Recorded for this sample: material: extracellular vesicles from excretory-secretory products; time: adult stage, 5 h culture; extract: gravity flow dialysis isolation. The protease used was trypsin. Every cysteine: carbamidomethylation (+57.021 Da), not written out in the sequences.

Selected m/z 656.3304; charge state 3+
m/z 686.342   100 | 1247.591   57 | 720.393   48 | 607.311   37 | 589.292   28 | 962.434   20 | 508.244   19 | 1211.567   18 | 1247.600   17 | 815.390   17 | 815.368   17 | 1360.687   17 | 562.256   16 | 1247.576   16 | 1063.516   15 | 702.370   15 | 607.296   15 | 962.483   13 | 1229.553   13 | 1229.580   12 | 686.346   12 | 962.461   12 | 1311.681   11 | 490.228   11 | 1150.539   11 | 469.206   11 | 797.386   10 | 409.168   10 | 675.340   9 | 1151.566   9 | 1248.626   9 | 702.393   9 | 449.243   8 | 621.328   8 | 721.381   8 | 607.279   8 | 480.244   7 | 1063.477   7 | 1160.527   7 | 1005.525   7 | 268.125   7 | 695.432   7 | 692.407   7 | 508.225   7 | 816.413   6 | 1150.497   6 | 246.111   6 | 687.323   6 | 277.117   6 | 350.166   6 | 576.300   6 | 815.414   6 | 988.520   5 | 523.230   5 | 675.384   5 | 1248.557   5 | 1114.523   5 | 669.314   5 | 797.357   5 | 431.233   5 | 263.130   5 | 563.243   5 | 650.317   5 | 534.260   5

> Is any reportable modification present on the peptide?
No reportable modification.

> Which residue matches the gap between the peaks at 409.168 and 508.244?
They sit 99.076 apart, and that matches valine (V) (residue mass 99.068).

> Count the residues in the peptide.
Residue count: 18.

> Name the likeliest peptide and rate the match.
1. TGSYVVIPSTFEPNQEAK 0.99

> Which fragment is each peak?
246.111 = b3, 277.117 = FE internal, 409.168 = b4, 449.243 = SYVV internal, 469.206 = EPNQ internal, 480.244 = a5, 490.228 = b5-H2O, 508.244 = b5, 589.292 = y5, 607.311 = b6, 669.314 = y6-NH3, 686.346 = y6, 702.393 = b7-H2O, 720.393 = b7, 721.381 = y13-H2O++, 797.386 = y7-H2O, 815.390 = y7, 962.461 = y8, 1005.525 = b10, 1063.516 = y9, 1150.539 = y10, 1229.580 = y11-H2O, 1247.591 = y11, 1360.687 = y12

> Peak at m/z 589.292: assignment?
m/z 589.292 is identified as y5, representing the last 5 residues (NQEAK), charge 1+.

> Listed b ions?
b3, b4, b5, b6, b7 and b10.

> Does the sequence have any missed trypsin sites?
No missed cleavages.